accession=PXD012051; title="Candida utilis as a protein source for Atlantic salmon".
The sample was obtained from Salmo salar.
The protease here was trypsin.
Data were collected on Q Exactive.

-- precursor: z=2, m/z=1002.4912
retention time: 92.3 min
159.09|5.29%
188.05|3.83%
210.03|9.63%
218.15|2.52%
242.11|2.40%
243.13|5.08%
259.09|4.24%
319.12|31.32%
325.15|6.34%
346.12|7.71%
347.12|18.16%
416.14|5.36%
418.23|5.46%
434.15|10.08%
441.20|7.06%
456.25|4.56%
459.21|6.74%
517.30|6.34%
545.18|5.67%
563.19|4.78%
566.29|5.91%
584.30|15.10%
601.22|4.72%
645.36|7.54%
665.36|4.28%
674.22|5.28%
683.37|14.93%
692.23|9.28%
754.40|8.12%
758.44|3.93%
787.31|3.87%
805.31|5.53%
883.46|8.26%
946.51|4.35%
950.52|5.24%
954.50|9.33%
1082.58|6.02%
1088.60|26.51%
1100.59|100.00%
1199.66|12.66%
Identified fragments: 159.09 -> immonium W, 218.15 -> y2, 242.11 -> internal PGS, 243.13 -> internal EL, 259.09 -> internal EE, 319.12 -> a2, 346.12 -> internal SEE, 347.12 -> b2, 416.14 -> b3-H2O, 418.23 -> y4, 434.15 -> b3, 456.25 -> internal PGSTI, 459.21 -> internal SEEL, 517.30 -> y5, 545.18 -> b4-H2O, 563.19 -> b4, 584.30 -> internal PGSTIQ, 645.36 -> y6, 674.22 -> b5-H2O, 692.23 -> b5, 758.44 -> y7, 787.31 -> b6-H2O, 805.31 -> b6, 946.51 -> y9, 1082.58 -> y11-H2O, 1100.59 -> y11, 1199.66 -> y12
Candidate: C[+57.0215]WSEELVPGSTIQVAEAK - 99%
Elemental formula: C87H138N22O30S
Theoretical neutral mass: 2002.9670 Da
Precursor error: +0.4 ppm
Bonds covered: 12 of 17
Precursor neutral mass: 2002.968 Da